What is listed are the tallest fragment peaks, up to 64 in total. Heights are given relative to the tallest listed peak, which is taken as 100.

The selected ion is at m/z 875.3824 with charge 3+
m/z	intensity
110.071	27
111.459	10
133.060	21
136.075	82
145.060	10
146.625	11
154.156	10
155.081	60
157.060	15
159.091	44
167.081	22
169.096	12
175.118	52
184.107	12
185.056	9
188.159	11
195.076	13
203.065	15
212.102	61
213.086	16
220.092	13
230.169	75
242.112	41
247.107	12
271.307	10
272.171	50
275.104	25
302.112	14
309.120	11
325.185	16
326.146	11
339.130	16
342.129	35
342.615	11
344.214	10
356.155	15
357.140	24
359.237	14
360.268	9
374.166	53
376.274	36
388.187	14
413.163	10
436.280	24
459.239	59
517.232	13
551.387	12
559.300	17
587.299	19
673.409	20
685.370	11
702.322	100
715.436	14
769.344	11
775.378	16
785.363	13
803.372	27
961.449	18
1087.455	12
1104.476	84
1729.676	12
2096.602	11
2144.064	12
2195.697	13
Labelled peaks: 133.060 (y1) | 136.075 (immonium Y) | 159.091 (immonium W) | 203.065 (y2-NH3) | 220.092 (y2) | 230.169 (cleaved tag) | 242.112 (internal PGS) | 325.185 (internal PNL) | 326.146 (internal NPN) | 344.214 (b1) | 356.155 (y4-H2O) | 357.140 (y4-NH3) | 374.166 (y4) | 459.239 (b2) | 559.300 (a3) | 587.299 (b3) | 702.322 (b4) | 775.378 (a5) | 785.363 (b5-H2O) | 803.372 (b5) | 1087.455 (b7-NH3) | 1104.476 (b7)
Call: [+229.1629]-NDQDTWDYTNPNLSGQGDPGSN (highly likely, 90%)
Mods: a TMT 6/10/11-plex tag on the N-terminus
Molecular formula: C106[13C]4H159N30[15N]O44
Error: -0.3 ppm
Share of listed intensity explained: 49%
Bonds covered: 9 of 21
Source protein: Heterogeneous nuclear ribonucleoprotein L (HNRNPL, P14866)
Residues: 278-299
Observed mass: 2623.125 Da
Order not fixed by the main ion series: W6-D7, Y8-D18, P19-G20

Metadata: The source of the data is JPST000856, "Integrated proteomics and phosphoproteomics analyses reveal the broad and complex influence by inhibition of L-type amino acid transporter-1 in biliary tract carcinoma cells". Species sampled: Homo sapiens. Sample details: strain: KKU-100; material: biliary tract cancer cells; extract: whole proteome. The protease used was trypsin. For these measurements the instrument was Q Exactive.